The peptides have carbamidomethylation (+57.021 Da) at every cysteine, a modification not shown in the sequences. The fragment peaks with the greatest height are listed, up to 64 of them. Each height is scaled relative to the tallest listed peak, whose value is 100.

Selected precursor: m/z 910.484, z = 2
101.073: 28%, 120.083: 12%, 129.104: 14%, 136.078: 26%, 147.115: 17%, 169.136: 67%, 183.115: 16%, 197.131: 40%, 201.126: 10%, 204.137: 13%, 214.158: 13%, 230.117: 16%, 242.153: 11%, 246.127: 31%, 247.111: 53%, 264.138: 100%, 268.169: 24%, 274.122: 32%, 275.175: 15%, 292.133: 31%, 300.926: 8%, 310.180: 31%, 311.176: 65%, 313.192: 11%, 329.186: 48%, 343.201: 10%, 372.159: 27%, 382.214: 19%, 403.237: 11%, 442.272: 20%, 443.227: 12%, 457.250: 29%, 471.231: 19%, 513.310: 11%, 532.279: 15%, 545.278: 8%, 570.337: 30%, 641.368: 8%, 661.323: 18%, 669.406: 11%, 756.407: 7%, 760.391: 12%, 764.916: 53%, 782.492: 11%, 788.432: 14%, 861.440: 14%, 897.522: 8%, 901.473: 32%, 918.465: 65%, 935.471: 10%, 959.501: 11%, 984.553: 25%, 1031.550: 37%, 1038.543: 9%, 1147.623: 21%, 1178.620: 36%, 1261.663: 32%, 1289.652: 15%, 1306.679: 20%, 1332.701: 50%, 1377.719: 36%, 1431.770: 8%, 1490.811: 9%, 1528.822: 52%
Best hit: QYPVANYSDLVLFYK
How sure: probable
Mods: none; Elemental formula: C88H126N18O24; Calculated monoisotopic mass: 1818.9192 Da; Intensity explained: 55%; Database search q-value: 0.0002; Protein: YslB family protein (RAK27_06865, A0AAW9JXZ5); Protein positions: 54-68
Peak labels:
y1 +K 147.115
y2 +Y 310.180
y3 +F 457.250
y4 +L 570.337
y5 +V 669.406
y6 +L 782.492
y7 +D 897.522
y8 +S 984.553
y9 +Y 1147.623
y10 +N 1261.663
y11 +A 1332.701
y12 +V 1431.770
y13 +P 1528.822
y13 2+ 764.916
b2 +QY 292.133
y1-H2O 129.104
y13-NH3 2+ 756.407
b2-H2O 274.122
b3-NH3 372.159
b4-NH3 471.231
a1 101.073
a2 264.138
precursor-H2O 2+ 901.473
int(PV-CO) 169.136
int(PV) 197.131
int(PVA) 268.169
int(PVAN) 382.214
int(PVANY) 545.278
immonium F 120.083
immonium Y 136.078
Probable second peptide in the scan: VTQIAQFLGTVEEQAGK, 2+, precursor 910.00. Ions: b2 201.126, y2 204.137, y3 275.175, b3 329.186, y4 403.237, b4 442.272, b5 513.310, y5 532.279, b6 641.368, y6 661.323, y7 760.391, y8 861.440, y9 918.465, y10 1031.550, y11 1178.620, y12 1306.679, y13 1377.719, y14 1490.811

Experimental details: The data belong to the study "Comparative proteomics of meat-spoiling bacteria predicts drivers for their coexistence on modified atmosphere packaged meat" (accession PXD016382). The sample: material: bacterial cells; medium: meat simulation medium; time: exponential growth phase. Digestion enzyme: trypsin. Data were collected with HCD fragmentation on Q Exactive HF-X.